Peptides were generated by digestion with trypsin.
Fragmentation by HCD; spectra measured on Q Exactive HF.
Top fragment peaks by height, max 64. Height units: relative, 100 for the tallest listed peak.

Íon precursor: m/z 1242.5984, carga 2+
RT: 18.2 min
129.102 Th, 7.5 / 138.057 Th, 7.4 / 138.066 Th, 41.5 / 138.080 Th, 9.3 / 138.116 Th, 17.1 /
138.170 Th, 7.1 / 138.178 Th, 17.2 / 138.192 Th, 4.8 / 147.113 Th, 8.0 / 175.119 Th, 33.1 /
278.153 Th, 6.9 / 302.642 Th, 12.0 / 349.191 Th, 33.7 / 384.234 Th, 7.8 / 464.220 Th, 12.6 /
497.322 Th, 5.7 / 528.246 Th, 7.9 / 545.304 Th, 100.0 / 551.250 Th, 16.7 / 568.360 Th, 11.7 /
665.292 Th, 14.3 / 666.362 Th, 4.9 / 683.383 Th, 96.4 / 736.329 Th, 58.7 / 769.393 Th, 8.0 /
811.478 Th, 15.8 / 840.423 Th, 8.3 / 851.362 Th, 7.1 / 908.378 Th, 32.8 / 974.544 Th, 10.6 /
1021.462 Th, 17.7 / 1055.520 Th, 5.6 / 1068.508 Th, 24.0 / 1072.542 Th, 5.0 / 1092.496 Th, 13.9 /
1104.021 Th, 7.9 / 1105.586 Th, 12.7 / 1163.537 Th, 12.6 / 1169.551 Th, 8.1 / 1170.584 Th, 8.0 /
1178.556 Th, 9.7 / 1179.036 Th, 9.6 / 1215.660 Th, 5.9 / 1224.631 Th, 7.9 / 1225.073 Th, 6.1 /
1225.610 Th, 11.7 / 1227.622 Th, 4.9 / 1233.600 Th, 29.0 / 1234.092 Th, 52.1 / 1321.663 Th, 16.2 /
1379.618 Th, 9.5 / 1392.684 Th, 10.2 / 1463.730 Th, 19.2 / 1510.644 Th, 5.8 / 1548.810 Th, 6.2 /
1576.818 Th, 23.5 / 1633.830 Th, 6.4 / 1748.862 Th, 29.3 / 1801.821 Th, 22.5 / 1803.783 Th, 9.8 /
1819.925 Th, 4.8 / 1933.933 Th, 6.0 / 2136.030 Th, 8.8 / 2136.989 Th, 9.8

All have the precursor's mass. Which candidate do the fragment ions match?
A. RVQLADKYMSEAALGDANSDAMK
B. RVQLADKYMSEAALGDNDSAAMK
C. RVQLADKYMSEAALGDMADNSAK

The answer is A, RVQLADKYMSEAALGDANSDAMK. Matching b and y ions: 34 for A, 29 for B and 24 for C.

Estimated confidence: high
What each peak is: 129.102 = y1-H2O, 147.113 = y1, 278.153 = y2, 349.191 = y3, 384.234 = b3, 464.220 = y4, 497.322 = b4, 551.250 = y5, 568.360 = b5, 665.292 = y6, 666.362 = b6-NH3, 683.383 = b6, 736.329 = y7, 811.478 = b7, 851.362 = y8, 908.378 = y9, 974.544 = b8, 1021.462 = y10, 1068.508 = b20²⁺, 1092.496 = y11, 1104.021 = b21²⁺, 1105.586 = b9, 1163.537 = y12, 1169.551 = b22²⁺, 1233.600 = precursor-H2O²⁺, 1234.092 = precursor-NH3²⁺, 1321.663 = b11, 1379.618 = y14, 1392.684 = b12, 1463.730 = b13, 1510.644 = y15, 1576.818 = b14, 1633.830 = b15, 1748.862 = b16, 1801.821 = y17, 1819.925 = b17, 1933.933 = b18, 2136.030 = b20